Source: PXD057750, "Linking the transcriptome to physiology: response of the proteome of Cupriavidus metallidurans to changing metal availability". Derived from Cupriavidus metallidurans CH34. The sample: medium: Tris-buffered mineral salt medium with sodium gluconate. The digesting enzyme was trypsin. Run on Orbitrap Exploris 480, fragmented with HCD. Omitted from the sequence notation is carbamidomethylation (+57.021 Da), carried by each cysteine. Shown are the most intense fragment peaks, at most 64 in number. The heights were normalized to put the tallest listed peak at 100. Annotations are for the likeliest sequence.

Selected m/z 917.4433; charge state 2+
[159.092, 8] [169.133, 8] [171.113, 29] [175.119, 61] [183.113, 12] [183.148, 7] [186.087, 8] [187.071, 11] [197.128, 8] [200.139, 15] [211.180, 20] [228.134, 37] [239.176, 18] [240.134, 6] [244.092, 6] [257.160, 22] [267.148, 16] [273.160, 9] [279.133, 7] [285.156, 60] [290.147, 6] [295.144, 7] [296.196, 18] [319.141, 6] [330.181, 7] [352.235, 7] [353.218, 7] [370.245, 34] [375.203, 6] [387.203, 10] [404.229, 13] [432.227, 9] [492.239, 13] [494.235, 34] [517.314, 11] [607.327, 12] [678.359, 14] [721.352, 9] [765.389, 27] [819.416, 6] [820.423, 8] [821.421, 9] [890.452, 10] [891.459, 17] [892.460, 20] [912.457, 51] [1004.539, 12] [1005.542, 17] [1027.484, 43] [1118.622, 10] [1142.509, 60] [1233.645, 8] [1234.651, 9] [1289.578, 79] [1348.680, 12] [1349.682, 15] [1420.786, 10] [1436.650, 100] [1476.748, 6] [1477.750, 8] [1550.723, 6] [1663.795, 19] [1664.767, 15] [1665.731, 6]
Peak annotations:
  171.113 b2
  175.119 y1
  200.139 a3
  228.134 b3
  257.160 a4
  267.148 b4-H2O
  285.156 b4
  290.147 y2
  295.144 internal FF
  375.203 internal GGIF
  494.235 y4
  678.359 y6
  765.389 y7
  912.457 y8
  1027.484 y9
  1142.509 y10
  1289.578 y11
  1436.650 y12
Rank 1: GIGGIFFDDFSALGFDR (almost certain, 99%)
Modified residues: none; Elemental formula: C86H120N20O25; Calculated monoisotopic mass: 1832.8733 Da; Error: -0.7 ppm; Backbone bonds with an ion: 13 of 16; From protein: Oxygen-dependent coproporphyrinogen-III oxidase (hemF, Q1LQA7); Protein positions: 184-200; Protein's organism: Cupriavidus metallidurans; Observed mass: 1832.872 Da; Residues the ladder does not order: G1-I2, A12-L13, G14-F15